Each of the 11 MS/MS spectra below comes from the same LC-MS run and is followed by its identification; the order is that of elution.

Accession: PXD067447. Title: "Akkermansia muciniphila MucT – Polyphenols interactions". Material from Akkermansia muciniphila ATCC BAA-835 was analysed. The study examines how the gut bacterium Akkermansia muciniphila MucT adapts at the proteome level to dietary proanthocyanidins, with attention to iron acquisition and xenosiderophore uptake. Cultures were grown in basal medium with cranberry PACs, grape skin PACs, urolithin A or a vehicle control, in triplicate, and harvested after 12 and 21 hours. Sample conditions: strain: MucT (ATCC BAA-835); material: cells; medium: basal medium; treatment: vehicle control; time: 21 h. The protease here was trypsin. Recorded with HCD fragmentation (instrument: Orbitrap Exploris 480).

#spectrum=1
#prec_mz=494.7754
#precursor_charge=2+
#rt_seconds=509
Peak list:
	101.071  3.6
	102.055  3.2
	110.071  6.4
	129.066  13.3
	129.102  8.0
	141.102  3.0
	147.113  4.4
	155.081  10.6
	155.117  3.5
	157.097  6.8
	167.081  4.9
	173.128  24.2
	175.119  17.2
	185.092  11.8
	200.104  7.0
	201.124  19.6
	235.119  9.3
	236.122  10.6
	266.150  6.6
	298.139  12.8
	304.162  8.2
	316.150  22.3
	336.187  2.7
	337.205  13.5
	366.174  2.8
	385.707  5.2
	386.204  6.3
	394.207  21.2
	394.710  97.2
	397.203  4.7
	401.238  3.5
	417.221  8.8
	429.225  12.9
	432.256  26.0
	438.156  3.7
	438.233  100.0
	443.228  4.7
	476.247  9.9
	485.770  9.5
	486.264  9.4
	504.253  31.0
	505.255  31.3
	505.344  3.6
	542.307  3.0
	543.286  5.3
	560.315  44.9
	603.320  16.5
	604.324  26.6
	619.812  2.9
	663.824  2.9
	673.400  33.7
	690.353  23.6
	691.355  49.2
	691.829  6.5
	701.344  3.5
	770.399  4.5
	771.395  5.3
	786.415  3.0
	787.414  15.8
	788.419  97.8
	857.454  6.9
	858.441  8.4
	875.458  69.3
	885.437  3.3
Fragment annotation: [(175.119, "y1"), (304.162, "y2"), (432.256, "y3"), (560.315, "y4"), (673.400, "y5"), (337.205, "y5^2+"), (788.419, "y6"), (875.458, "y7"), (438.233, "y7^2+"), (201.124, "b2"), (316.150, "b3"), (542.307, "y4-H2O"), (543.286, "y4-NH3"), (771.395, "y6-NH3"), (385.707, "y6-H2O^2+"), (386.204, "y6-NH3^2+"), (857.454, "y7-H2O"), (429.225, "y7-H2O^2+"), (298.139, "b3-H2O"), (173.128, "a2"), (485.770, "precursor-H2O^2+"), (486.264, "precursor-NH3^2+"), (101.071, "Q immonium"), (102.055, "E immonium")]
Interpretation: LSDLQKER (secure, 99%)
Backbone bonds with an ion: 7 of 7; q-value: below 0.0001
Likely co-fragmented peptide: AGAPSVSGNAR/2 at m/z 493.75, with b2 129.066, b3 200.104, y4 417.221, y5 504.253, y6 603.320, y7 690.353, y9 858.441

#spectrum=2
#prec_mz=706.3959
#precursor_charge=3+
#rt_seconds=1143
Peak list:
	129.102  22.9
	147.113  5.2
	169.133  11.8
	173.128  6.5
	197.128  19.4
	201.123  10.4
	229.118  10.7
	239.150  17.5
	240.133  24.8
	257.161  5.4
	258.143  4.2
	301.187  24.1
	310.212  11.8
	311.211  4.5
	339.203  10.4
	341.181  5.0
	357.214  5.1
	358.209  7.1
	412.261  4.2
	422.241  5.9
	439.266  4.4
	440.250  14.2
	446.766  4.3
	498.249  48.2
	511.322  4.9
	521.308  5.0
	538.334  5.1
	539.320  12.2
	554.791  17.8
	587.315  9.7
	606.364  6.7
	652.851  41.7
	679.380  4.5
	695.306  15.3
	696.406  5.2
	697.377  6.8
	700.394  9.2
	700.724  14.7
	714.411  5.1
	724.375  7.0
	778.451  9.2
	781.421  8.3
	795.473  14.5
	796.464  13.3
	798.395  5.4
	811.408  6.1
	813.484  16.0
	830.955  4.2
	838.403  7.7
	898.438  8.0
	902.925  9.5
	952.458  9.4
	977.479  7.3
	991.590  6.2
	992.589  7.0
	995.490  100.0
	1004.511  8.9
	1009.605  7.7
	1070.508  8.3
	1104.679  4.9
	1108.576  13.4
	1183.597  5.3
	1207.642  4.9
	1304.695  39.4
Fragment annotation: [(147.113, "y1"), (301.187, "y3"), (587.315, "y6"), (724.375, "y7"), (811.408, "y8"), (898.438, "y9"), (995.490, "y10"), (498.249, "y10^2+"), (1108.576, "y11"), (554.791, "y11^2+"), (1207.642, "y12"), (1304.695, "y13"), (652.851, "y13^2+"), (781.421, "y16^2+"), (830.955, "y17^2+"), (257.161, "b2"), (358.209, "b3"), (714.411, "b7"), (813.484, "b8"), (1009.605, "b10"), (129.102, "y1-H2O"), (977.479, "y10-H2O"), (239.150, "b2-H2O"), (240.133, "b2-NH3"), (341.181, "b3-NH3"), (439.266, "b4-H2O"), (440.250, "b4-NH3"), (538.334, "b5-H2O"), (539.320, "b5-NH3"), (696.406, "b7-H2O"), (795.473, "b8-H2O"), (796.464, "b8-NH3"), (446.766, "b9-H2O^2+"), (991.590, "b10-H2O"), (1104.679, "b11-H2O"), (700.394, "precursor-H2O^3+"), (700.724, "precursor-NH3^3+"), (169.133, "int(VP-CO)"), (173.128, "int(TV-CO)"), (197.128, "int(VP)"), (201.123, "int(TV)"), (258.143, "int(VGT)"), (310.212, "int(PVL)"), (357.214, "int(TVVG)"), (992.589, "b10-H2O M+1")]
Interpretation: QKTVVGTVPVLPSSHGTQPGK (secure, 99%)
Backbone bonds with an ion: 15 of 20; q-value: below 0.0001

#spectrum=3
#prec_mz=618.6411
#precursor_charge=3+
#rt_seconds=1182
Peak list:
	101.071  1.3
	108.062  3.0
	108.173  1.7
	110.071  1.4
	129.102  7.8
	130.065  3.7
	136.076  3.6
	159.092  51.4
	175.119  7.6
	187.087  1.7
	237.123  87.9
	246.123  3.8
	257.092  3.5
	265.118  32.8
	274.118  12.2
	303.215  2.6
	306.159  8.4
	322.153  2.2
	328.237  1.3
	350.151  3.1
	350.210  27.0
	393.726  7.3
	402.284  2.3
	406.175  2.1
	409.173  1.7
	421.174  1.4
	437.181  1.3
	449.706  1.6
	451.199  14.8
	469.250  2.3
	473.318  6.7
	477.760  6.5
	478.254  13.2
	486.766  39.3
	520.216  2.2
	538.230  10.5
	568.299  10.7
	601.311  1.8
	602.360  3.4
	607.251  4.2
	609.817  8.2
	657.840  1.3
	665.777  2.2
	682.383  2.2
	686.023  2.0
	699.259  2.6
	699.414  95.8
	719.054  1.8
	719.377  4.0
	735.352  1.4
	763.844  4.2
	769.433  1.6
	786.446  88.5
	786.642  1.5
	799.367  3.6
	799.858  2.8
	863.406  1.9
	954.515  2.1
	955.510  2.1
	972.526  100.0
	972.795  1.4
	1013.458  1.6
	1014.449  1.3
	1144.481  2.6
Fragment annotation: [(175.119, "y1"), (306.159, "y2"), (607.251, "y5"), (735.352, "y6"), (449.706, "y7^2+"), (1144.481, "y9"), (665.777, "y10^2+"), (763.844, "y12^2+"), (799.367, "y13^2+"), (863.406, "y14^2+"), (129.102, "b2^2+"), (328.237, "b3"), (136.076, "Y immonium"), (159.092, "W immonium")]
Interpretation: KKAPVWMDYKGEDMR (probable, 90%)
Backbone bonds with an ion: 10 of 14; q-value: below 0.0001
Likely co-fragmented peptide: TYWSPEAVKR/2 at m/z 618.82, with b2 265.118, y2 303.215, y3 402.284, b3 451.199, y4 473.318, b4 538.230, y5 602.360, y6 699.414, y7 786.446, y8 972.526

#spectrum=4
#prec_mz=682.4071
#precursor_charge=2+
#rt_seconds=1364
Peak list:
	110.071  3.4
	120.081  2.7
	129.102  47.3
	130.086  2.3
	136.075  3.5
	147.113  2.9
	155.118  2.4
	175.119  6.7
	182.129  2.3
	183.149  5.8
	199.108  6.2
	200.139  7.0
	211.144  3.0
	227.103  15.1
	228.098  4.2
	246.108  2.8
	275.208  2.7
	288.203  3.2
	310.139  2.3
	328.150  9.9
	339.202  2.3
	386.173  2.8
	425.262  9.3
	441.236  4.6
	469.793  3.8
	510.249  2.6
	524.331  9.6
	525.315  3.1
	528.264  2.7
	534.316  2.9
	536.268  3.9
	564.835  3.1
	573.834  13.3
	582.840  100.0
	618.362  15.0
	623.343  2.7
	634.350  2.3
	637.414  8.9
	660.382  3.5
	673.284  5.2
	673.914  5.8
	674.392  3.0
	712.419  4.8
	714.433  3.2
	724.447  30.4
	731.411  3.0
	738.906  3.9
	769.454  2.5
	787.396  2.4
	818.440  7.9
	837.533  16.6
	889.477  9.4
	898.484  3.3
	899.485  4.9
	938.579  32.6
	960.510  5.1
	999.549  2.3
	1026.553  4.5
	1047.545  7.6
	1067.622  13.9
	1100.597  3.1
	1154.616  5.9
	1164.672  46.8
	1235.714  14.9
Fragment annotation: [(175.119, "y1"), (288.203, "y2"), (425.262, "y3"), (524.331, "y4"), (637.414, "y5"), (724.447, "y6"), (837.533, "y7"), (938.579, "y8"), (469.793, "y8^2+"), (1067.622, "y9"), (534.316, "y9^2+"), (1164.672, "y10"), (582.840, "y10^2+"), (1235.714, "y11"), (618.362, "y11^2+"), (200.139, "b2"), (525.315, "y9-H2O^2+"), (573.834, "y10-H2O^2+"), (182.129, "b2-H2O"), (623.343, "b6-NH3"), (199.108, "int(PE-CO)"), (227.103, "int(PE)"), (310.139, "int(PET-H2O)"), (328.150, "int(PET)"), (441.236, "int(PETL)"), (528.264, "int(PETLS)"), (110.071, "H immonium")]
Interpretation: KAPETLSLVHLR (secure, 99%)
Backbone bonds with an ion: 11 of 11; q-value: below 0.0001

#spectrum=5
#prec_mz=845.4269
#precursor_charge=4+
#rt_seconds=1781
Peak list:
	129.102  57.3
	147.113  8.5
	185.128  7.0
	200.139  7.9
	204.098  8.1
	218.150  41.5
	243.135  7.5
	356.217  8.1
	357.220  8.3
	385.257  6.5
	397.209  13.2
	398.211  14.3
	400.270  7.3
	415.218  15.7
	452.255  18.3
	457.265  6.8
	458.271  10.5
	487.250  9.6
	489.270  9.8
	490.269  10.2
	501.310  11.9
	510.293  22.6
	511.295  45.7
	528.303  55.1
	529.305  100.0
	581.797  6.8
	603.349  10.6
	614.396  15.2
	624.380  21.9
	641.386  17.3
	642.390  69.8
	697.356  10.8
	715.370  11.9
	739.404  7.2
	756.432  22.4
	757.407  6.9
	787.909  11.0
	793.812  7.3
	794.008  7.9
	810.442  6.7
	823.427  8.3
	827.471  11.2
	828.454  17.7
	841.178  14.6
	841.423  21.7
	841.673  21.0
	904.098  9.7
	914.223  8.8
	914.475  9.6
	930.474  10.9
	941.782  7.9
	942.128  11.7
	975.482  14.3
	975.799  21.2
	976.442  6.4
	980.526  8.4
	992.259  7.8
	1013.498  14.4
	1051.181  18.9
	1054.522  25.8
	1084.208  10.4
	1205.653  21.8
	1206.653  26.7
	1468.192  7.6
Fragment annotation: [(147.113, "y1"), (218.150, "y2"), (487.250, "y5"), (756.432, "y7"), (452.255, "y8^2+"), (581.797, "y11^2+"), (904.098, "y25^3+"), (941.782, "y26^3+"), (975.482, "y27^3+"), (1051.181, "y29^3+"), (1084.208, "y30^3+"), (930.474, "b17^2+"), (1054.522, "b29^3+"), (129.102, "y1-H2O"), (200.139, "y2-H2O"), (739.404, "y7-NH3"), (841.178, "precursor-NH3^4+"), (841.423, "precursor-NH3^4+ M+1"), (841.673, "precursor-NH3^4+ M+2")]
Interpretation: KVNLTITAGPERDTSFEVEEGSDFRIPGDAK (probable, 90%)
Backbone bonds with an ion: 12 of 30; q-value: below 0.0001

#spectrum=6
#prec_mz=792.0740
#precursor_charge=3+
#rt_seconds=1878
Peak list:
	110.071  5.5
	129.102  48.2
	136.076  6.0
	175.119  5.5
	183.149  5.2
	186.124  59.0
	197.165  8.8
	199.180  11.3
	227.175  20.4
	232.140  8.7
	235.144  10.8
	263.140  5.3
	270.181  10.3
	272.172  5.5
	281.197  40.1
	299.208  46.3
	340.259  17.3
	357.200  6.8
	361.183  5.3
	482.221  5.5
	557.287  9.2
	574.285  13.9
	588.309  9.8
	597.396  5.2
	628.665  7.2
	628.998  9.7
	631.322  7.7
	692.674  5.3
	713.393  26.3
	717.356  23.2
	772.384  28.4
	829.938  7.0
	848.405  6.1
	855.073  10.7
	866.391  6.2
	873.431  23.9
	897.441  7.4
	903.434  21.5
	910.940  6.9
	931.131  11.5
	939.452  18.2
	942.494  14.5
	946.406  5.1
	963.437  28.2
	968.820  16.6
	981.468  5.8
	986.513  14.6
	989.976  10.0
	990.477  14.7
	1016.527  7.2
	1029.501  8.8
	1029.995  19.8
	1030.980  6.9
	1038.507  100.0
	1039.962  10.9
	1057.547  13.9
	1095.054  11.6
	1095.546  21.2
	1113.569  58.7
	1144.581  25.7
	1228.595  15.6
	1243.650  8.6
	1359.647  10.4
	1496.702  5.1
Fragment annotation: [(175.119, "y1"), (232.140, "y2"), (361.183, "y3"), (588.309, "y5"), (717.356, "y6"), (903.434, "y7"), (1113.569, "y9"), (557.287, "y9^2+"), (1228.595, "y10"), (1359.647, "y11"), (1496.702, "y12"), (910.940, "y15^2+"), (939.452, "y16^2+"), (989.976, "y17^2+"), (1038.507, "y18^2+"), (692.674, "y18^3+"), (1095.054, "y19^2+"), (186.124, "b2"), (299.208, "b3"), (631.322, "b12^2+"), (981.468, "y17-NH3^2+"), (1029.501, "y18-H2O^2+"), (1029.995, "y18-NH3^2+"), (281.197, "b3-H2O"), (110.071, "H immonium"), (990.477, "y17^2+ M+1")]
Interpretation: GKLPTGPINHMDPLWEQVEGR (secure, 99%)
Backbone bonds with an ion: 15 of 20; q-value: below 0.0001
Likely co-fragmented peptide: LILVSAITPTPSGEGK/2 at m/z 791.95, with b2 227.175, b3 340.259, y6 574.285, b6 597.396, y8 772.384, y9 873.431, y10 986.513, y11 1057.547, y12 1144.581, y13 1243.650

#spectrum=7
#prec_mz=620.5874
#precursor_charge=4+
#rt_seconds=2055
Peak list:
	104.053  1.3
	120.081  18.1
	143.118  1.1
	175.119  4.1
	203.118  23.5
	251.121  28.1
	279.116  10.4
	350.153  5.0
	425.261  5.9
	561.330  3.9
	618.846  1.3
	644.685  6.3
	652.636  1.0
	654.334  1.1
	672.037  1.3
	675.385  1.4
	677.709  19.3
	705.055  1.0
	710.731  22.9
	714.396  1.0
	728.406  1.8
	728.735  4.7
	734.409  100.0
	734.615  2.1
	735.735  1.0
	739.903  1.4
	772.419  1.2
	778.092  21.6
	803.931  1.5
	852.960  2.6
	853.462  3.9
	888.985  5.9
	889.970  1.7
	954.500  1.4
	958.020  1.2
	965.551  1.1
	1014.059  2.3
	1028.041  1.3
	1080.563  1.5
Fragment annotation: [(175.119, "y1"), (425.261, "y3"), (654.334, "y5"), (965.551, "y8"), (561.330, "y9^2+"), (618.846, "y10^2+"), (675.385, "y11^2+"), (739.903, "y12^2+"), (852.960, "y14^2+"), (644.685, "y16^3+"), (677.709, "y17^3+"), (710.731, "y18^3+"), (734.409, "y19^3+"), (778.092, "y20^3+"), (279.116, "b2"), (350.153, "b3"), (1028.041, "b18^2+"), (251.121, "a2"), (104.053, "M immonium"), (120.081, "F immonium"), (853.462, "y14^2+ M+1")]
Interpretation: FMAVVARPEEIDRVLVNDLHR (secure, 99%)
Backbone bonds with an ion: 14 of 20; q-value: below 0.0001

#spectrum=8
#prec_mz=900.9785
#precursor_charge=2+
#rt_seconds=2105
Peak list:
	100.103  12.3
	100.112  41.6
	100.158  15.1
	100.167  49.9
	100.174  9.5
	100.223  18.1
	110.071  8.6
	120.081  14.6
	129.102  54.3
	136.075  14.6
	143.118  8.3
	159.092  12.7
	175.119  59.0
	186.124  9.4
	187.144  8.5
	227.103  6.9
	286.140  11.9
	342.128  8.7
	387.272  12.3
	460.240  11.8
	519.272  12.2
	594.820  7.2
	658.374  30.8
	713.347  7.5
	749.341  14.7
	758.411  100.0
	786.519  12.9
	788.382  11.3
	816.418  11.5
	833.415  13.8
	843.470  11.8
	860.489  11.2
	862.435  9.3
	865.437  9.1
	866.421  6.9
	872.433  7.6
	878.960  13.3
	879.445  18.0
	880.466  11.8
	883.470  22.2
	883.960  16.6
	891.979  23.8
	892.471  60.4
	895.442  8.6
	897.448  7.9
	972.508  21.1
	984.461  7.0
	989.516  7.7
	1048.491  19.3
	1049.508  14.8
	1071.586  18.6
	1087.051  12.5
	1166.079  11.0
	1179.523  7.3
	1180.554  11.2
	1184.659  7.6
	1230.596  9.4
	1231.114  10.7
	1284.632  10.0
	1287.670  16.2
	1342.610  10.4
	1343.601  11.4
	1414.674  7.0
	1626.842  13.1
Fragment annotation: [(175.119, "y1"), (387.272, "y3"), (860.489, "y7"), (658.374, "y11^2+"), (758.411, "y13^2+"), (286.140, "b3"), (713.347, "b7"), (1414.674, "b13"), (1626.842, "b15"), (843.470, "y7-NH3"), (972.508, "y8-NH3"), (1071.586, "y9-NH3"), (1184.659, "y10-NH3"), (143.118, "a2"), (891.979, "precursor-H2O^2+"), (892.471, "precursor-NH3^2+")]
Interpretation: GLDAENLVESTREVLR (probable, 90%)
Backbone bonds with an ion: 6 of 15; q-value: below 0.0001

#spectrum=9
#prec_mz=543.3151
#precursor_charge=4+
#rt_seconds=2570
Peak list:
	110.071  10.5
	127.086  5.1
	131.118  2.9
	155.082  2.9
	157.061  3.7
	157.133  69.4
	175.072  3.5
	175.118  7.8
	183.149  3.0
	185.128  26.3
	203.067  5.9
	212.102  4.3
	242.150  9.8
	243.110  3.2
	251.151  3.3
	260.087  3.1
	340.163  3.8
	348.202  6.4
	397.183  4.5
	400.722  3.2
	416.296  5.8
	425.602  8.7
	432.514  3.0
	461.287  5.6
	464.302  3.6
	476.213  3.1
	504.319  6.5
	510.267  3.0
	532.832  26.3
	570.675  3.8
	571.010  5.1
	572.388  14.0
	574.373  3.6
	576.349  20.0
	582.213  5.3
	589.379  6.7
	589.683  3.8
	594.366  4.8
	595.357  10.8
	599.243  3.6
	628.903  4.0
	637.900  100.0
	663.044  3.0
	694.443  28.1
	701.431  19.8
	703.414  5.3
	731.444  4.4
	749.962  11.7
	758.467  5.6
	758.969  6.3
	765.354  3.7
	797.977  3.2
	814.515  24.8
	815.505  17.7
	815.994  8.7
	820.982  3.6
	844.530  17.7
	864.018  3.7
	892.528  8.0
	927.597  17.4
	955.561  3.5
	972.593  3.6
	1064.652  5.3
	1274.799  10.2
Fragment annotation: [(175.118, "y1"), (416.296, "y3"), (572.388, "y5"), (701.431, "y6"), (814.515, "y7"), (927.597, "y8"), (464.302, "y8^2+"), (1064.652, "y9"), (532.832, "y9^2+"), (589.379, "y10^2+"), (1274.799, "y11"), (637.900, "y11^2+"), (425.602, "y11^3+"), (694.443, "y12^2+"), (758.467, "y13^2+"), (864.018, "y15^2+"), (576.349, "y15^3+"), (892.528, "y16^2+"), (595.357, "y16^3+"), (185.128, "b2"), (749.962, "y13-NH3^2+"), (765.354, "b8-H2O"), (157.133, "a2"), (127.086, "int(GP-CO)"), (155.082, "int(GP)"), (175.072, "int(SD-CO)"), (203.067, "int(SD)"), (212.102, "int(PN)"), (242.150, "int(QI)"), (243.110, "int(NQ)"), (251.151, "int(LH)"), (260.087, "int(SDG)"), (340.163, "int(PNQ)"), (348.202, "int(PLH)"), (397.183, "int(GPNQ)"), (461.287, "int(IPLH)"), (574.373, "int(PLHLL)"), (703.414, "int(PLHLLE)"), (110.071, "H immonium"), (758.969, "y13^2+ M+1")]
Interpretation: ALSDGPNQIPLHLLEGVLKR (secure, 99%)
Backbone bonds with an ion: 14 of 19; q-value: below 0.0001

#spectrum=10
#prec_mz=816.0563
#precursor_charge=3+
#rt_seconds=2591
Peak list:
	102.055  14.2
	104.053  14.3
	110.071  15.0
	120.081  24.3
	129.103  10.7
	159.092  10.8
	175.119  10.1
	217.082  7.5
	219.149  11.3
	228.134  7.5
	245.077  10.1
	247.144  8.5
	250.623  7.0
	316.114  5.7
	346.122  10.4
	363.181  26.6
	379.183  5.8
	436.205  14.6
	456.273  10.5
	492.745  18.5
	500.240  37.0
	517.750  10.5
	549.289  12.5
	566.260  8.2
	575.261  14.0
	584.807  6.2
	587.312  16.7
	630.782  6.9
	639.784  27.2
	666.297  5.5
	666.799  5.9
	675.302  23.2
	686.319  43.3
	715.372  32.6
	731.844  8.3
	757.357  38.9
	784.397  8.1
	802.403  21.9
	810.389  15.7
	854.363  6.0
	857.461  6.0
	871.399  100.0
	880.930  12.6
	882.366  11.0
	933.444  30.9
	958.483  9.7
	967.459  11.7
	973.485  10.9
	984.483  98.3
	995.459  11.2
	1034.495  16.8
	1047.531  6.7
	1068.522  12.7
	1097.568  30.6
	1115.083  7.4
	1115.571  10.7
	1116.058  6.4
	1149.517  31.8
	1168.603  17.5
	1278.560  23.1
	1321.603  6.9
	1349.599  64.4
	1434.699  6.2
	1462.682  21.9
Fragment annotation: [(175.119, "y1"), (363.181, "y3"), (500.240, "y4"), (250.623, "y4^2+"), (686.319, "y5"), (757.357, "y6"), (379.183, "y6^2+"), (871.399, "y7"), (436.205, "y7^2+"), (984.483, "y8"), (492.745, "y8^2+"), (1097.568, "y9"), (549.289, "y9^2+"), (1168.603, "y10"), (584.807, "y10^2+"), (456.273, "b3"), (587.312, "b4"), (715.372, "b5"), (802.403, "b6"), (933.444, "b7"), (1034.495, "b8"), (517.750, "b8^2+"), (1149.517, "b9"), (575.261, "b9^2+"), (1278.560, "b10"), (639.784, "b10^2+"), (1349.599, "b11"), (675.302, "b11^2+"), (1462.682, "b12"), (731.844, "b12^2+"), (880.930, "b15^2+"), (967.459, "y8-NH3"), (784.397, "b6-H2O"), (566.260, "b9-H2O^2+"), (630.782, "b10-H2O^2+"), (666.297, "b11-H2O^2+"), (1321.603, "a11"), (810.389, "precursor-NH3^3+"), (217.082, "int(TD)"), (228.134, "int(LN)"), (245.077, "int(DE)"), (316.114, "int(DEA)"), (346.122, "int(TDE)"), (102.055, "E immonium"), (104.053, "M immonium"), (110.071, "H immonium"), (159.092, "W immonium"), (666.799, "b11-H2O^2+ M+1")]
Interpretation: RLWMQSMTDEAILNAWHGMR (secure, 99%)
Backbone bonds with an ion: 16 of 19; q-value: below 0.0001

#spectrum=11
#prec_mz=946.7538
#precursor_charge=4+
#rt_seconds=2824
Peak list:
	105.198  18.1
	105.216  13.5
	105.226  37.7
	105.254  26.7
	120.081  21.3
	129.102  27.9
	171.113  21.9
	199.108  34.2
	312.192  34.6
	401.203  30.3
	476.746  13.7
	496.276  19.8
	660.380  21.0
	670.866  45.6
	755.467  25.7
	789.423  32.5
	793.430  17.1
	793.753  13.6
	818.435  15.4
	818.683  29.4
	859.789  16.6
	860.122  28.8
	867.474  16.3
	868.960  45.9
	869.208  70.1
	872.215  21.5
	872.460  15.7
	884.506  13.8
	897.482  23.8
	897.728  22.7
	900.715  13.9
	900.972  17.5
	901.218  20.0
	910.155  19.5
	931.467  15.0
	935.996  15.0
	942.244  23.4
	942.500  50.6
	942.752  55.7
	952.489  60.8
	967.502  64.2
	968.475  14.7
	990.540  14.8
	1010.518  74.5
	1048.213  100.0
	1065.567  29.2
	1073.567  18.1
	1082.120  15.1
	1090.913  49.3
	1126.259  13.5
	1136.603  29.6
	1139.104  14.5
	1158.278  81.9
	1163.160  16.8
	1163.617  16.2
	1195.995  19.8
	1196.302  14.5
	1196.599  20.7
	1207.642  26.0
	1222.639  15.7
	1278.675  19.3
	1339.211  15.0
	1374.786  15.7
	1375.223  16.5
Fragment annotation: [(660.380, "y6"), (789.423, "y7"), (952.489, "y8"), (476.746, "y8^2+"), (1065.567, "y9"), (1136.603, "y10"), (1207.642, "y11"), (1278.675, "y12"), (1339.211, "y25^2+"), (1158.278, "y33^3+"), (868.960, "y33^4+"), (199.108, "b2"), (312.192, "b3"), (496.276, "b5"), (1139.104, "b22^2+"), (1073.567, "b21-NH3^2+"), (171.113, "a2"), (942.244, "precursor-H2O^4+"), (942.500, "precursor-NH3^4+"), (869.208, "y33^4+ M+1"), (942.752, "precursor-NH3^4+ M+1")]
Interpretation: TPLPSAENLLAGLDESRITLANTQAAALYETANKAR (probable, 90%)
Backbone bonds with an ion: 12 of 35; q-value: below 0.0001